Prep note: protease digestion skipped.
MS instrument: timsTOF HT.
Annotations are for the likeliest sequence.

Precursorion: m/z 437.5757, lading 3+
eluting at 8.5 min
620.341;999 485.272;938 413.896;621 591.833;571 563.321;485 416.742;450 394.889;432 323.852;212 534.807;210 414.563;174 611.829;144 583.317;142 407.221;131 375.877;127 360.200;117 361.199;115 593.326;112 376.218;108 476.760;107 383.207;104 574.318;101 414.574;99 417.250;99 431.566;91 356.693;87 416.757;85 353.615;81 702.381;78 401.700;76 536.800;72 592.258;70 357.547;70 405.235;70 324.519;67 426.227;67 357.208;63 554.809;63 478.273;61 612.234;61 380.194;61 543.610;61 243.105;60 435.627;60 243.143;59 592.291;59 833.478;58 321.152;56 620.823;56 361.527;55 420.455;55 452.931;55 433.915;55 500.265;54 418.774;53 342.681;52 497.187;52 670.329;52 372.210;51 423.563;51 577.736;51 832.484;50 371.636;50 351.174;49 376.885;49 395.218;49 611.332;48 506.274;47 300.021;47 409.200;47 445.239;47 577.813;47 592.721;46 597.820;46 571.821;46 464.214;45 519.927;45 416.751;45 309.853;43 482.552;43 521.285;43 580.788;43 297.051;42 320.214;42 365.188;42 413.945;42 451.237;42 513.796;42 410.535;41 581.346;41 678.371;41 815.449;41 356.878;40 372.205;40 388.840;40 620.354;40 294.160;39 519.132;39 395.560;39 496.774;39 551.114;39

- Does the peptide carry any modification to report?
  No, there is none to report.

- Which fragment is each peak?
  620.341 → y11^2+
485.272 → y7^2+
413.896 → y11^3+
591.833 → y10^2+
563.321 → y9^2+
416.742 → y6^2+
394.889 → y10^3+
534.807 → y8^2+
611.829 → y11-17^2+
583.317 → y10-17^2+
360.200 → y5^2+
476.760 → y7-17^2+
574.318 → b7-18
431.566 → p-18^3+
702.381 → b8-18
554.809 → y9-17^2+
478.273 → b10-18^2+
243.105 → b4
321.152 → y2-17
832.484 → y6
815.449 → y6-17

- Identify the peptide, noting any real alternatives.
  {"AGGGVHIQPRYR": "confident"}